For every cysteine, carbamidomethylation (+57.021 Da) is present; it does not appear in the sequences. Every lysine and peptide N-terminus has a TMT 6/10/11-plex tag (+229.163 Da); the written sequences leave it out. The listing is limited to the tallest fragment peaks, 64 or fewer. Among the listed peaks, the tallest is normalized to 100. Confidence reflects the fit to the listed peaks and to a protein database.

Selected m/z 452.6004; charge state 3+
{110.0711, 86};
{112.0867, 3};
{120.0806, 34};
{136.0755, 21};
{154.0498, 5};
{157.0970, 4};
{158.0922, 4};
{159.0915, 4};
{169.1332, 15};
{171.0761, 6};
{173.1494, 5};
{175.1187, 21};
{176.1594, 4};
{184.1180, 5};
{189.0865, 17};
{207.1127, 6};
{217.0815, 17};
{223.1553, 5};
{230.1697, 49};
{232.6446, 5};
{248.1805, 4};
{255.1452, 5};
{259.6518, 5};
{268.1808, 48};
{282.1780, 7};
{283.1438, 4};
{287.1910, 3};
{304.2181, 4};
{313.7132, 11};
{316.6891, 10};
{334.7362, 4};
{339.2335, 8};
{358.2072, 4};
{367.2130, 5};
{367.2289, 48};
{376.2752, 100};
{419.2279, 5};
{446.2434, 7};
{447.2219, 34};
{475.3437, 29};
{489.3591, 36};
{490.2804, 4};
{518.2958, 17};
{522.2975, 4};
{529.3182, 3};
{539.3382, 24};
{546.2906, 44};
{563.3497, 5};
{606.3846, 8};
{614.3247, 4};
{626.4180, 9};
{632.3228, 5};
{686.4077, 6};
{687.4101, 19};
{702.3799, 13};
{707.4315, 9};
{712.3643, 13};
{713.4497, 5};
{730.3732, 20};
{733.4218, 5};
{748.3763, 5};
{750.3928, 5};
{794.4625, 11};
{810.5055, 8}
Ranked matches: {"GCVPSHIK": "confident"}
Mods: only the fixed ones; Formula: C54[13C]8H104N14[15N]2O15S; Calculated monoisotopic mass: 1354.7797 Da; Precursor error: -0.2 ppm; Intensity explained: 48%; Bonds covered: 7 of 7; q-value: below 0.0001; From protein: Thioredoxin reductase 2, mitochondrial (Txnrd2, Q9JLT4); Organism: Mus musculus
Peak annotations:
y1: 376.2752
imm. H: 110.0711
intact tag: 230.1697
b3: 546.2906
y2: 489.3591
b2: 447.2219
b5: 730.3732
a3: 518.2958
b5-H2O: 712.3643
a5: 702.3799
y3++: 313.7132
y3: 626.4180
y5: 810.5055
a2: 419.2279
y4: 713.4497
b1: 287.1910

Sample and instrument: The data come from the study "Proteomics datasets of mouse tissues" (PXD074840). The sample analysed here came from Mus musculus. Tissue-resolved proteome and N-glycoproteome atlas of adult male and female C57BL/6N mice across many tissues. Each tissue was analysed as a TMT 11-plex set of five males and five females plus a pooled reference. Experimental condition: strain: C57BL/6N; sex: male and female mixed in TMT set. The protein sample was treated with trypsin for digestion. Which instrument and fragmentation? Orbitrap Exploris 240 and HCD.